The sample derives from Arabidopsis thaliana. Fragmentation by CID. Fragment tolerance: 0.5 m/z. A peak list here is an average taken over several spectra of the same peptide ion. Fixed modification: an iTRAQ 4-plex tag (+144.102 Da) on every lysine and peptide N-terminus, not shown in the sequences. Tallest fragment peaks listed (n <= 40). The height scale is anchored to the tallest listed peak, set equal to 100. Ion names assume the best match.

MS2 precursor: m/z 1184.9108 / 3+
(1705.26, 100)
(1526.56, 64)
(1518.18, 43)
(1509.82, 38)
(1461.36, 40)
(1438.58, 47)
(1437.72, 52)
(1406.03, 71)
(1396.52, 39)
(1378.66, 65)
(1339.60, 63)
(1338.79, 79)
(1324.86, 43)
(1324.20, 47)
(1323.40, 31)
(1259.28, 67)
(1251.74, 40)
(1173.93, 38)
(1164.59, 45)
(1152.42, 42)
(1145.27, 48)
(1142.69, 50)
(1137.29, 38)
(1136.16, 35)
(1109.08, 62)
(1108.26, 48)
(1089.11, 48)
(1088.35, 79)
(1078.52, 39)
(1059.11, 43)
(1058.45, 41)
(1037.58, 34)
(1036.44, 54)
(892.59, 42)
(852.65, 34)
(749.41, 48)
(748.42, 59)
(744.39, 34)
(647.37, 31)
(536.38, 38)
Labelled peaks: 536.38: y4, 744.39: b5, 852.65: y15^2+, 892.59: y7, 1036.44: b7, 1058.45: b16^2+, 1088.35: y19^2+, 1108.26: b17^2+, 1164.59: y10, 1251.74: y11, 1259.28: y22^2+, 1338.79: y12, 1339.60: y12 M+1, 1378.66: b10, 1437.72: y13, 1438.58: y13 M+1, 1526.56: y26^2+
Interpretation: DIENQYETQITQIEHEVSSSGQEVQSSAK
Match confidence: 0.99
Also possible: nothing close
PTMs: only the fixed ones
Molecular formula: C143[13C]6H238N40[15N]2O58
Theoretical neutral mass: 3551.7107 Da
Bond coverage: 11 of 28